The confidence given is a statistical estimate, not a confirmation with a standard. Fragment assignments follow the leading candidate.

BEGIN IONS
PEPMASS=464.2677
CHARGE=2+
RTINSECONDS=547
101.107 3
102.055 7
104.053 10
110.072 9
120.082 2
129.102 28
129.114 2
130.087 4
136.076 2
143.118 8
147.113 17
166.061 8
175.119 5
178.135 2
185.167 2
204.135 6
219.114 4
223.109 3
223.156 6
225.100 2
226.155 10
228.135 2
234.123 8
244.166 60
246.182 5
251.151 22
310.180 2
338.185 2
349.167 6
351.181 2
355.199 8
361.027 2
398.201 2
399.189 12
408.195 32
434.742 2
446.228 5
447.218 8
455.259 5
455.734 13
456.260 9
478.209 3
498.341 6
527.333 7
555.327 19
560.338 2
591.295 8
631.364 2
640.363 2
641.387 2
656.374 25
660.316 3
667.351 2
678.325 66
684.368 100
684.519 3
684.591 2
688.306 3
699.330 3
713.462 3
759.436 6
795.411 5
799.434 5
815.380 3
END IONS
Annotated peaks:
147.113,y1
244.166,y2
456.260,b4
555.327,b5
684.368,b6
129.102,y1-H2O
130.087,y1-NH3
226.155,y2-H2O
355.199,y3-H2O
129.114,a1
527.333,a5
656.374,a6
455.259,precursor-H2O^2+
101.107,immonium K
102.055,immonium E
Peptide call: RGELVEPK (good, 95%)
Mods: none
Calculated mass: 926.5185 Da
Matched intensity: 49%
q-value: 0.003
Source protein: Zinc-dependent metalloprotease (Celly_0681, F0RBB3)
Location: 306-313
Measured neutral mass: 926.521 Da
Order taken from the database: R1-L4

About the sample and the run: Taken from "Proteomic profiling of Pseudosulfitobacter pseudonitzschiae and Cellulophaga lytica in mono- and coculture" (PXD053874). Species listed for the study: Cellulophaga lytica and Pseudosulfitobacter pseudonitzschiae. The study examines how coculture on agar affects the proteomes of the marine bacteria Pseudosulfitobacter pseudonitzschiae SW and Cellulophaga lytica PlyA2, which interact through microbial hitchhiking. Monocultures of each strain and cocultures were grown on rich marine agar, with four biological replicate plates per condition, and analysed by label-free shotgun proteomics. Recorded for this sample: material: cells from agar colonies; medium: RMAR agar (1.2% agar). Proteins were cut into peptides with trypsin. Fragmentation was carried out by HCD, with Orbitrap Exploris 480 as the instrument.